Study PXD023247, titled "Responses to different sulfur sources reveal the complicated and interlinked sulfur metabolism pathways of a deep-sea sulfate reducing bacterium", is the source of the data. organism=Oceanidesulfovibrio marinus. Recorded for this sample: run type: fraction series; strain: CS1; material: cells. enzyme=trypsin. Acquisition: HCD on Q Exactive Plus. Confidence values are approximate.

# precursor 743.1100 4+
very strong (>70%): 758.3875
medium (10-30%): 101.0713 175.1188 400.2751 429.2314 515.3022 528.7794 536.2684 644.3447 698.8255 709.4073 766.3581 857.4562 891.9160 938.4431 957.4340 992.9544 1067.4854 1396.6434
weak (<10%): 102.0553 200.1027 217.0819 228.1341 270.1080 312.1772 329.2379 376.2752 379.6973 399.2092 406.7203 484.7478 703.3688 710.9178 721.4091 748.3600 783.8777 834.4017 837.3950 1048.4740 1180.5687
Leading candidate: [TMT6plex]-VADENVQAMDTAVSELETATEHSHR
Match confidence: 0.99
Chemical formula: C119[13C]4H198N35[15N]O47S | Bonds covered: 22 of 24 | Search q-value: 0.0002 | Neutral mass: 2968.411 Da | Order taken from the database: S14-E15, T20-E21
Fragment annotation:
175.12  y1
312.18  y2
399.21  y3
536.27  y4
766.36  y6
837.40  y7
938.44  y8
1067.49  y9
1180.57  y10
1396.64  y12
698.83  y12(2+)
748.36  y13(2+)
783.88  y14(2+)
834.40  y15(2+)
891.92  y16(2+)
957.43  y17(2+)
992.95  y18(2+)
329.24  b1
400.28  b2
515.30  b3
644.34  b4
758.39  b5
857.46  b6
1048.47  y19-17(2+)
200.10  QA internal
217.08  DT internal
228.13  VQ internal
429.23  VSEL internal
101.07  immonium Q
102.06  immonium E